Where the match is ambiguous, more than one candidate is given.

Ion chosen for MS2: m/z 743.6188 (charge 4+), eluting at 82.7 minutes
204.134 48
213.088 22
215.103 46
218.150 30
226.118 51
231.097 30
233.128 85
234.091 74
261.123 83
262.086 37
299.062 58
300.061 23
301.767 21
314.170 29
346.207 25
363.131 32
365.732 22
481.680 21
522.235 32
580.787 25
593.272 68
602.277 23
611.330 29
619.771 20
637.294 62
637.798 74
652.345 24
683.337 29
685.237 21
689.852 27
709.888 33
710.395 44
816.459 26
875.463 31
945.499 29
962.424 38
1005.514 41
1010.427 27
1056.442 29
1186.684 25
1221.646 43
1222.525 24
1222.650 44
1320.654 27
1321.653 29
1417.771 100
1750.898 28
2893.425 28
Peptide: C(+57.02)TTEENKVPYFNAPVYLENKEQIGK
Assignment confidence: 90%
Elemental formula: C132H203N33O43S
Explained intensity: 38%
Bond coverage: 9 of 24
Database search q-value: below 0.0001
Protein: H/ACA ribonucleoprotein complex subunit (gar1, A0A8P4GJU3)
Protein positions: 83-107
Taxon: Dicentrarchus labrax
Annotated peaks: y12 (1417.771), a2 (234.091), int(PYFNA) (593.272), y2 (204.134), y10 M+1 (1222.650), y10 (1221.646), y17^2+ (1005.514), b8 (962.424), b2 (262.086), b3 (363.131), int(PYFN) (522.235), y15^2+ (875.463), y8 (945.499), y10^2+ (611.330), y7 (816.459), y11-NH3^2+ (652.345)

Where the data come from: Organism: Dicentrarchus labrax. The sample: material: liver; time: 85 days of feeding. The sample was digested using trypsin. The instrument used was Q Exactive.